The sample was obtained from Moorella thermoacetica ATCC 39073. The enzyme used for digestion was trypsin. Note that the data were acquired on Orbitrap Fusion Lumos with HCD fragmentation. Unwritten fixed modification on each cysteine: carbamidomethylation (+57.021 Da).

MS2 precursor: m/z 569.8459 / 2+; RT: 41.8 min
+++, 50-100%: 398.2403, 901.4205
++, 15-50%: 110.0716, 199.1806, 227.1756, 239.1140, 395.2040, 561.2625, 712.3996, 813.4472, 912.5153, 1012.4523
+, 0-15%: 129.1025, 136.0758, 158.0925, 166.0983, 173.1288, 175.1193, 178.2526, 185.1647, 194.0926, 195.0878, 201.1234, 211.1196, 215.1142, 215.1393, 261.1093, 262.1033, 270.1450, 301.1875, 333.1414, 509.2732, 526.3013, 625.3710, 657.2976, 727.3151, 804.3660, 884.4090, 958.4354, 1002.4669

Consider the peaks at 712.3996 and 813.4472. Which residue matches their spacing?
With a residue mass of 101.0477, threonine (T) matches the gap of 101.0476.

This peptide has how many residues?
The peptide is 11 residues long.

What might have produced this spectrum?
{"LLVTSVQPPGK": 0.99}

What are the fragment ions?
y4: 398.2403
a2: 199.1806
b2: 227.1756
y8: 813.4472
y9: 912.5153
y7: 712.3996
int. VT: 201.1234
y5-NH3: 509.2732
y3: 301.1875
y5: 526.3013
y6: 625.3710
int. VT-CO: 173.1288
y1-H2O: 129.1025

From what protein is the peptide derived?
Methionyl-tRNA formyltransferase (fmt, Q2RK24), residues 278 to 288; the same sequence is also encoded elsewhere (other genes: 1).

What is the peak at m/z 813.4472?
m/z 813.4472 is assigned as y8, that is, the last 8 residues (TSVQPPGK), charge 1+.